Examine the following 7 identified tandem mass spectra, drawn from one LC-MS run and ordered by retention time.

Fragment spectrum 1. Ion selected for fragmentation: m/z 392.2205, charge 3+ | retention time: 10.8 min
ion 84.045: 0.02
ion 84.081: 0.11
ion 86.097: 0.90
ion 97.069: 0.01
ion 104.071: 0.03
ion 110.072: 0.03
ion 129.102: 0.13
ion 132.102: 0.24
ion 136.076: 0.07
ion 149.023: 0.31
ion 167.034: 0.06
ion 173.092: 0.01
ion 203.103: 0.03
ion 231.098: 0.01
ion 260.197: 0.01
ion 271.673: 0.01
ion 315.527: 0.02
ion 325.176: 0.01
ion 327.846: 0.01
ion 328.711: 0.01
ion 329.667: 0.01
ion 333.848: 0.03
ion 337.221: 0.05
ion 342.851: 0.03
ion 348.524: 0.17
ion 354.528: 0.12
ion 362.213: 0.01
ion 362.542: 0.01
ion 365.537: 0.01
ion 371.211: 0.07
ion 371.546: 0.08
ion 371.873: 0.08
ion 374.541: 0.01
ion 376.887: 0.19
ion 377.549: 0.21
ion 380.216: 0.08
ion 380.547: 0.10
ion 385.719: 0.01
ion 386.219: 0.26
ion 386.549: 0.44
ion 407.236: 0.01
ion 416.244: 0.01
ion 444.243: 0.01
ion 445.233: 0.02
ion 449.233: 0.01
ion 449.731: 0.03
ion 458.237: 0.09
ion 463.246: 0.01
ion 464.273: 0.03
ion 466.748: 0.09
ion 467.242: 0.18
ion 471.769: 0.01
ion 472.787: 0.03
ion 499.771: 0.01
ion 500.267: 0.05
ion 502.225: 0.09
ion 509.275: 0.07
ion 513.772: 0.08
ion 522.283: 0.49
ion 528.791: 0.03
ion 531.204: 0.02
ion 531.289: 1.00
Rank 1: TERDRKEKL (high)
Modified residues: none
Matched intensity: 46%
Peak annotations:
* 84.045 = E-H2O immonium
* 84.081 = K-NH3 immonium
* 86.097 = L/I immonium
* 132.102 = y1
* 203.103 = a2
* 231.098 = b2
* 260.197 = y2
* 315.527 = y7(3+)
* 328.711 = y5-NH3(2+)
* 329.667 = b5(2+)
* 337.221 = y5(2+)
* 386.219 = parent-H2O(3+)
* 386.549 = parent-NH3(3+)
* 449.233 = b7-H2O(2+)
* 458.237 = b7(2+)
* 464.273 = y7-NH3(2+)
* 472.787 = y7(2+)
* 502.225 = b4
* 513.772 = b8-NH3(2+)
* 522.283 = b8(2+)
* 528.791 = y8-NH3(2+)

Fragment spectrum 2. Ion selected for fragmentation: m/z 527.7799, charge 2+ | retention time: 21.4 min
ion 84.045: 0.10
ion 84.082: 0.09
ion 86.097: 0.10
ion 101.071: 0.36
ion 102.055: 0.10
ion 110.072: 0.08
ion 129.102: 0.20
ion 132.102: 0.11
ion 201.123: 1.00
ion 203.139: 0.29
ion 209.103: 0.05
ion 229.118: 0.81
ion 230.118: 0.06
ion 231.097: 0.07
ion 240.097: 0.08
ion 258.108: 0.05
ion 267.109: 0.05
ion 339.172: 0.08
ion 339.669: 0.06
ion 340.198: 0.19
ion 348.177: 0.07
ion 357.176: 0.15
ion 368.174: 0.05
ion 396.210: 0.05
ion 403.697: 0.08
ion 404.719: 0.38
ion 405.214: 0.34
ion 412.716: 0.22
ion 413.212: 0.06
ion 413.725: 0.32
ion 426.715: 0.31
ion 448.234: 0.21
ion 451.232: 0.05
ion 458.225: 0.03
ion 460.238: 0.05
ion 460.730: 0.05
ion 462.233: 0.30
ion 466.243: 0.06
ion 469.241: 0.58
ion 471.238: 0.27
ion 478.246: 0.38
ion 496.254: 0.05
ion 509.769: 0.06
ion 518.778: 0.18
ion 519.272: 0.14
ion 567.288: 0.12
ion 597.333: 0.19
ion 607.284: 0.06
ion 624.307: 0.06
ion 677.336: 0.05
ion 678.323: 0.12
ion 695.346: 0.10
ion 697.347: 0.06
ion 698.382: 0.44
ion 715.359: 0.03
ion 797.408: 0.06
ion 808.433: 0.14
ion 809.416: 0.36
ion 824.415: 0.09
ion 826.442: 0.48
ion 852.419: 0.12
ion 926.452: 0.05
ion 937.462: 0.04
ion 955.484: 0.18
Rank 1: VEQTKEHAL (very high)
Modified residues: none
Matched intensity: 79%
Peak annotations:
* 84.045 = E-H2O immonium
* 84.082 = K-NH3 immonium
* 86.097 = L/I immonium
* 101.071 = Q immonium
* 102.055 = E immonium
* 110.072 = H immonium
* 132.102 = y1
* 201.123 = a2
* 203.139 = y2
* 209.103 = internal-HA
* 229.118 = b2
* 240.097 = internal-EQ-H2O
* 258.108 = internal-EQ
* 267.109 = internal-EH
* 340.198 = y3
* 357.176 = b3
* 404.719 = y7-H2O(2+)
* 405.214 = y7-NH3(2+)
* 413.725 = y7(2+)
* 426.715 = b7(2+)
* 451.232 = y4-H2O
* 458.225 = b4
* 462.233 = b8(2+)
* 466.243 = internal-KEHA
* 469.241 = y4
* 478.246 = y8(2+)
* 496.254 = internal-TKEH
* 518.778 = parent-H2O(2+)
* 519.272 = parent-NH3(2+)
* 597.333 = y5
* 697.347 = b6-H2O
* 698.382 = y6
* 715.359 = b6
* 808.433 = y7-H2O
* 809.416 = y7-NH3
* 826.442 = y7
* 852.419 = b7
* 955.484 = y8

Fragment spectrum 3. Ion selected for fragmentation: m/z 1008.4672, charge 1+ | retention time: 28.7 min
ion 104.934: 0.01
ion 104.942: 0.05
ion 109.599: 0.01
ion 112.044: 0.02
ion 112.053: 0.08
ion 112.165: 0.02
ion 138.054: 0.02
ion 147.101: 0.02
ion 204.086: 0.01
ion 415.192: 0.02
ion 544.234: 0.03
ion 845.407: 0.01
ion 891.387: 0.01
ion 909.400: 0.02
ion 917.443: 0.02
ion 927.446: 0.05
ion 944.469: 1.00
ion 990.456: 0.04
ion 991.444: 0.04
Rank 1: REEEM(ox)TVV (high)
Modified residues: oxidation on M5
Matched intensity: 77%
Peak annotations:
* 415.192 = b3
* 544.234 = b4
* 891.387 = b7
* 944.469 = parent-CH4SO
* 990.456 = parent-H2O
* 991.444 = parent-NH3

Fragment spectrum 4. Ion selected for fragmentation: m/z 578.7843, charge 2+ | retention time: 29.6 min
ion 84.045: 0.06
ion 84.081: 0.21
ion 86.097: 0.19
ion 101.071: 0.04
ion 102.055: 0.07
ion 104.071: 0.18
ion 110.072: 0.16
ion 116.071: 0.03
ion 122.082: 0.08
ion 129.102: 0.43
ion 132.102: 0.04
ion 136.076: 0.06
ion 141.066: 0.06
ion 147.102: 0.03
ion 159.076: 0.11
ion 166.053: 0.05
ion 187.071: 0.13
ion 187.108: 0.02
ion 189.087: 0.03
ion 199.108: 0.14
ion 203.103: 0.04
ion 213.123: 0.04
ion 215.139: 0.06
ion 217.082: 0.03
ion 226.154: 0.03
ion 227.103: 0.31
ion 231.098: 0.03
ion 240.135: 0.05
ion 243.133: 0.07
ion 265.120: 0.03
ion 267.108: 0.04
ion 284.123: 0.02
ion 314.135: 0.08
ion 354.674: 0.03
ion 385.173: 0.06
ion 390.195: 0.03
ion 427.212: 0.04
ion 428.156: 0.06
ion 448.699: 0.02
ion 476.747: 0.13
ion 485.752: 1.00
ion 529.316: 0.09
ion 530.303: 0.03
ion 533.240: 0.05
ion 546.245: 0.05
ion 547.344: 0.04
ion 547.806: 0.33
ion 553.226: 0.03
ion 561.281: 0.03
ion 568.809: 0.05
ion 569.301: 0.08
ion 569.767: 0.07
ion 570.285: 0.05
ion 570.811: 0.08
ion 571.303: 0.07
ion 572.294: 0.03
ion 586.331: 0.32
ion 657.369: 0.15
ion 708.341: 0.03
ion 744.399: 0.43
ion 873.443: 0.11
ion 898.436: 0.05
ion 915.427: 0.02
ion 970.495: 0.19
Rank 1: GEPESAGPSRAV (very high)
Modified residues: none
Matched intensity: 52%
Peak annotations:
* 84.045 = E-H2O immonium
* 102.055 = E immonium
* 159.076 = a2
* 187.071 = b2
* 189.087 = internal-ES-CO
* 199.108 = internal-EP-CO
* 217.082 = internal-ES
* 227.103 = internal-EP
* 284.123 = b3
* 314.135 = internal-PES
* 385.173 = internal-PESA
* 476.747 = y10-H2O(2+)
* 485.752 = y10(2+)
* 553.226 = b6-H2O
* 569.301 = y6-NH3
* 586.331 = y6
* 657.369 = y7
* 744.399 = y8
* 873.443 = y9
* 970.495 = y10

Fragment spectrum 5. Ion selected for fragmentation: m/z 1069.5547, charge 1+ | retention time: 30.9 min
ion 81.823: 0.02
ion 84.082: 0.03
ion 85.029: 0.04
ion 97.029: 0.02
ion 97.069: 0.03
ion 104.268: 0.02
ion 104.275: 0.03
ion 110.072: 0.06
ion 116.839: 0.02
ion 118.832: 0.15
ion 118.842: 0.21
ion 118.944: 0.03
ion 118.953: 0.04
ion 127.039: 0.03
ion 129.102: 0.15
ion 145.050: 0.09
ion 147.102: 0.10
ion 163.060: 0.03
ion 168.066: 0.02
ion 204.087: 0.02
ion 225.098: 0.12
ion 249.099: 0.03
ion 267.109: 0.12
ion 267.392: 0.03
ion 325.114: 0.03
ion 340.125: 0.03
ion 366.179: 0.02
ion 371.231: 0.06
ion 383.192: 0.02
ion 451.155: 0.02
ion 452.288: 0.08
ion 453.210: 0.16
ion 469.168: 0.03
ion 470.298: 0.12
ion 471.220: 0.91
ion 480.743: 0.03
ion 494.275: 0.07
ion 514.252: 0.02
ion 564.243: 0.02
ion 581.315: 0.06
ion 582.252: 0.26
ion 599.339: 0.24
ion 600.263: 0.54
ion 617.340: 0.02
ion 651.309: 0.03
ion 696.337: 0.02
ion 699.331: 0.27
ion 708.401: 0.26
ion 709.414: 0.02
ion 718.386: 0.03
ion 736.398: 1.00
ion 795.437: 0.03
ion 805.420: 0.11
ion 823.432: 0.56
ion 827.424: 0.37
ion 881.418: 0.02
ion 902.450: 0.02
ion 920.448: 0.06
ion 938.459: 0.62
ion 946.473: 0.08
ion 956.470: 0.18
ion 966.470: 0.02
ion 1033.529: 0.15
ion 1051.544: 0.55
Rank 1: IEKVEHSDL (very high)
Modified residues: none
Matched intensity: 80%
Peak annotations:
* 84.082 = K-NH3 immonium
* 110.072 = H immonium
* 225.098 = internal-HS
* 249.099 = internal-EH-H2O
* 267.109 = internal-EH
* 340.125 = internal-HSD
* 366.179 = internal-VEH
* 371.231 = b3
* 452.288 = b4-H2O
* 453.210 = y4-H2O
* 469.168 = internal-EHSD
* 470.298 = b4
* 471.220 = y4
* 494.275 = internal-KVEH
* 582.252 = y5-H2O
* 599.339 = b5
* 600.263 = y5
* 699.331 = y6
* 708.401 = a6
* 718.386 = b6-H2O
* 736.398 = b6
* 795.437 = a7
* 805.420 = b7-H2O
* 823.432 = b7
* 827.424 = y7
* 920.448 = b8-H2O
* 938.459 = b8
* 956.470 = y8
* 1051.544 = parent-H2O

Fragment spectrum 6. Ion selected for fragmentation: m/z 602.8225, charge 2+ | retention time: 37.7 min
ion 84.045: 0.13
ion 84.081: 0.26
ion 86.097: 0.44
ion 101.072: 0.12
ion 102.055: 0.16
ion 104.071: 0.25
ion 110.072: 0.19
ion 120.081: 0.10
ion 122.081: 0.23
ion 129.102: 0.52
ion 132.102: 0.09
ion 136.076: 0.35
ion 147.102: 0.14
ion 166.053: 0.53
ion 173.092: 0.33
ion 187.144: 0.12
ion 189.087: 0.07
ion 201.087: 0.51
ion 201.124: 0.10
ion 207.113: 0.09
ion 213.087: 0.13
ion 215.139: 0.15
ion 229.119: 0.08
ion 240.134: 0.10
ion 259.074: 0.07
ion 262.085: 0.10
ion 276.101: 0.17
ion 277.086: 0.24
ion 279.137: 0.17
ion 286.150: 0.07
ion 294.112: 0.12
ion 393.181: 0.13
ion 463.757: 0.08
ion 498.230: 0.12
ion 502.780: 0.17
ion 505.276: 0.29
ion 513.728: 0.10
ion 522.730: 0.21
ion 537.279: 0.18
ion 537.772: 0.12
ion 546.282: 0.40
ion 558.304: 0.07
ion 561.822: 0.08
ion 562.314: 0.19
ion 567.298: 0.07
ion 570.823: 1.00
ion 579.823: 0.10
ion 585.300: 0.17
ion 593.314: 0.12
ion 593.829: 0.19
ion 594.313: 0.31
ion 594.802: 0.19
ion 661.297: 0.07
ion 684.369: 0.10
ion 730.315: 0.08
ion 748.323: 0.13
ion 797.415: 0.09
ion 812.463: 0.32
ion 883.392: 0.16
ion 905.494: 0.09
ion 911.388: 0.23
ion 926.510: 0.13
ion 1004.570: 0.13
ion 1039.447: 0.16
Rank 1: AEVERVKNM(ox)L (very high)
Modified residues: oxidation on M9
Matched intensity: 43%
Peak annotations:
* 84.045 = E-H2O immonium
* 84.081 = K-NH3 immonium
* 86.097 = L/I immonium
* 102.055 = E immonium
* 132.102 = y1
* 173.092 = a2
* 201.087 = b2
* 215.139 = y2-CH4SO
* 279.137 = y2
* 393.181 = y3
* 463.757 = b8(2+)
* 502.780 = y8(2+)
* 537.279 = b9(2+)
* 558.304 = y9-H2O(2+)
* 567.298 = y9(2+)
* 570.823 = parent-CH4SO(2+)
* 585.300 = b5
* 594.313 = parent-NH3(2+)
* 684.369 = b6
* 812.463 = b7
* 905.494 = y7
* 926.510 = b8
* 1004.570 = y8

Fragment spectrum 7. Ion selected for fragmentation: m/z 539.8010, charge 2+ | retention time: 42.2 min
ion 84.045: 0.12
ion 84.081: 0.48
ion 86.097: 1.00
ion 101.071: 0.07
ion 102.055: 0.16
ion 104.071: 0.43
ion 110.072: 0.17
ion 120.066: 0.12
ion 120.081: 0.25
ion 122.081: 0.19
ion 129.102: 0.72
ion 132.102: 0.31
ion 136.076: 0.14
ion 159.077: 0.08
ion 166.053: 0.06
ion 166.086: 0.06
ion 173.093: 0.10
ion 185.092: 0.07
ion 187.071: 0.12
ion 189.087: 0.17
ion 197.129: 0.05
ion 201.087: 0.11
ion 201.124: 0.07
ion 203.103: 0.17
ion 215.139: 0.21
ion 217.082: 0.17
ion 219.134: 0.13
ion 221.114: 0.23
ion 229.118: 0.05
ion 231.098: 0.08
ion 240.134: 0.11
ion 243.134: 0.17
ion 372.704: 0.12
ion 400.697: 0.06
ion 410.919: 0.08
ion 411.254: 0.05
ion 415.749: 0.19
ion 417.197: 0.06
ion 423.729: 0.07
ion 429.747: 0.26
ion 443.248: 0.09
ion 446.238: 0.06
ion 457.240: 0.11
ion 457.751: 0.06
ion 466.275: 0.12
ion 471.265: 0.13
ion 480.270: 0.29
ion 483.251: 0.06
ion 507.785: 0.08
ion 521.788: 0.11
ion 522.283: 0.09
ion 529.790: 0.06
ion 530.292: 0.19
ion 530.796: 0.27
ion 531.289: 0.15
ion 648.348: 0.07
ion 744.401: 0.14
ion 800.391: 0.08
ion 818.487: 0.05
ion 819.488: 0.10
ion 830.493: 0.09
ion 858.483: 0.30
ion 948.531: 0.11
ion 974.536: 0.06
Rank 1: KERFSPLTT (high)
Modified residues: none
Matched intensity: 41%
Peak annotations:
* 84.045 = E-H2O immonium
* 84.081 = K-NH3 immonium
* 86.097 = L/I immonium
* 102.055 = y1-H2O
* 120.066 = y1
* 120.081 = F immonium
* 203.103 = y2-H2O
* 221.114 = y2
* 240.134 = b2-H2O
* 429.747 = b7(2+)
* 471.265 = b8-H2O(2+)
* 480.270 = b8(2+)
* 530.796 = parent-H2O(2+)
* 531.289 = parent-NH3(2+)
* 648.348 = b5
* 830.493 = a7
* 858.483 = b7

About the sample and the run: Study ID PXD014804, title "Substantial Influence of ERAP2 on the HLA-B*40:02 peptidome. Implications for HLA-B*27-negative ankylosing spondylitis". The sample comes from Homo sapiens. Sample details: strain: HMy2.C1R transfected with HLA-B*40:02; material: B lymphoblastoid cells; extract: HLA class I-bound peptides (W6/32 immunoaffinity, acid elution). No protease digestion was performed before the peptides were measured. Tandem mass spectra were obtained on Q Exactive by means of HCD fragmentation.